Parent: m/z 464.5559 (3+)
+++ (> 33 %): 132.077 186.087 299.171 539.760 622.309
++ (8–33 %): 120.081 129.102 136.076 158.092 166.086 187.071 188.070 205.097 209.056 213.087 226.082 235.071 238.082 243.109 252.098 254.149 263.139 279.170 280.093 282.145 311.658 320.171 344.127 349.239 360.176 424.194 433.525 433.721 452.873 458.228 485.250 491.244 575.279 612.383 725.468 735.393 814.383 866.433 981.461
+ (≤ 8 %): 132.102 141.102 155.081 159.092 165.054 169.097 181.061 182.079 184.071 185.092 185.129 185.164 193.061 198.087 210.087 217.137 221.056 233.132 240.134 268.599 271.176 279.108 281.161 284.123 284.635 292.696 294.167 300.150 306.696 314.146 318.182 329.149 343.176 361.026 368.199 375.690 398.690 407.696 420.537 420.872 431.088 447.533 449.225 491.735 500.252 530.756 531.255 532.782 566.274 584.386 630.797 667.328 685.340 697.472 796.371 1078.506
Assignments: {"182.079": "y1+", "329.149": "y2+", "485.250": "y3+", "622.309": "y4+", "311.658": "y4++", "735.393": "y5+", "368.199": "y5++", "866.433": "y6+", "433.721": "y6++", "981.461": "y7+", "1078.506": "y8+", "539.760": "y8++", "360.176": "y8+++", "575.279": "y9++", "243.109": "b2+", "314.146": "b3+", "530.756": "y8-H2O++", "566.274": "y9-H2O++", "630.797": "y10-NH3++", "226.082": "b2-NH3+", "284.123": "APD internal", "344.127": "PDM internal", "120.081": "immonium F", "136.076": "immonium Y", "531.255": "y8-H2O++ isotope"}
Candidate: NQAPDMLHRFY [firm, 99%]
Modifications: none
Elemental formula: C62H90N18O17S
Calculated mass: 1390.6452 Da
Bond coverage: 9 of 10
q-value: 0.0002
Organism: Homo sapiens
Order not fixed by the main ion series: N1-Q2

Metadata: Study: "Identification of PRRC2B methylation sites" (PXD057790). Material from Homo sapiens was analysed. Peptides were generated by digestion with chymotrypsin. Recorded with HCD fragmentation (instrument: Q Exactive).